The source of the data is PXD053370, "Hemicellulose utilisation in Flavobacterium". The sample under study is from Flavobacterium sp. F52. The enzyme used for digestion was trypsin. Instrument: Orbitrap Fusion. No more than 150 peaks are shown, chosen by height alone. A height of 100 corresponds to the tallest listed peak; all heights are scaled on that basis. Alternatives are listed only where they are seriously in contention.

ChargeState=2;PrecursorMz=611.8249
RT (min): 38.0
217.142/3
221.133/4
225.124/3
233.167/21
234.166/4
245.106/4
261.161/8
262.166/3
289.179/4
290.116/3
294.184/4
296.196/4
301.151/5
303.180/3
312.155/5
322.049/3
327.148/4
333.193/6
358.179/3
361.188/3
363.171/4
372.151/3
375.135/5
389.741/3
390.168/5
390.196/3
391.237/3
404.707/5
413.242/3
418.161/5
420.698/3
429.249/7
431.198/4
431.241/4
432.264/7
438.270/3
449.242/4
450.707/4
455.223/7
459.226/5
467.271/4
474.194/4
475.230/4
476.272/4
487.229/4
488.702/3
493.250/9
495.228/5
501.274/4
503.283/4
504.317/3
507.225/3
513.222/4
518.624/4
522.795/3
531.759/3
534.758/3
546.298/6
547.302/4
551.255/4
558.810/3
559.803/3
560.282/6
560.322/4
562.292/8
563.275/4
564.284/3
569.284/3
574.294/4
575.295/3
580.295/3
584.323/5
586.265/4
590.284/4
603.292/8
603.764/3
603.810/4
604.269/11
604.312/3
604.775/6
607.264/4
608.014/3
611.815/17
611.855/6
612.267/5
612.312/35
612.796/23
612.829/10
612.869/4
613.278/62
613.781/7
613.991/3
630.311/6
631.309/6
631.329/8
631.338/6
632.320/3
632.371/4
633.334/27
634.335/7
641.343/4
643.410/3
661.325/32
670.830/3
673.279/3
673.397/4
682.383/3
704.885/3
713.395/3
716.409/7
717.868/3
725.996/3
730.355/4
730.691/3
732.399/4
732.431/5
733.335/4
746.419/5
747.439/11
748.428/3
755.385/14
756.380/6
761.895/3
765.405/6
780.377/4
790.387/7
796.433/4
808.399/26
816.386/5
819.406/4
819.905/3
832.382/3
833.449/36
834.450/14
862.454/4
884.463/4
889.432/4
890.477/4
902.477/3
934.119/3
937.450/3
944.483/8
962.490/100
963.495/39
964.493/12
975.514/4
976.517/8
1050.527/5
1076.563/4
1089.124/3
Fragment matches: 233.167 -> a(2), 261.161 -> b(2), 262.166 -> b(2)+i, 301.151 -> internal SNV, 333.193 -> y(2), 390.196 -> b(3), 432.264 -> y(3), 459.226 -> b(4)-18, 487.229 -> internal SNVW, 546.298 -> y(4), 547.302 -> y(4)+i, 633.334 -> y(5), 634.335 -> y(5)+i, 746.419 -> y(6), 833.449 -> y(7), 834.450 -> y(7)+i, 890.477 -> b(8), 944.483 -> y(8)-18, 962.490 -> y(8), 963.495 -> y(8)+i, 964.493 -> y(8)+2i
Assignment: FIESISNVWK (low, 50%); alternatively FIESLSNVWK (low, 50%)